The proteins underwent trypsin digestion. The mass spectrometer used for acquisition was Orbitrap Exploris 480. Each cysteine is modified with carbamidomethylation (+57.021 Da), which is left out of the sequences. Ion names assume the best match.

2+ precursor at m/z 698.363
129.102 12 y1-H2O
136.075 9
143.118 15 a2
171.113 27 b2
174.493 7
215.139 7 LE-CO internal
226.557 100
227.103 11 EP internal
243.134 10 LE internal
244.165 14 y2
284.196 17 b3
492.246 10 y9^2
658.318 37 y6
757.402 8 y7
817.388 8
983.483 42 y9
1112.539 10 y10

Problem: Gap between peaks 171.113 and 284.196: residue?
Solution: gap=113.083; residue=leucine or isoleucine (L/I); residue mass=113.084

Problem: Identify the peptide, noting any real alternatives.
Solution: VALEPEVPADMPK
Match probability: 99%

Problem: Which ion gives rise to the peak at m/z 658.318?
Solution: The peak at m/z 658.318 is the ion y6, which here means the last 6 residues (PADMPK), charge 1+.

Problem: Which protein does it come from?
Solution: Ribosome assembly protein 1 (FOMPIDRAFT_1111715, S8EQH5, Fomitopsis schrenkii), residues 623 to 635.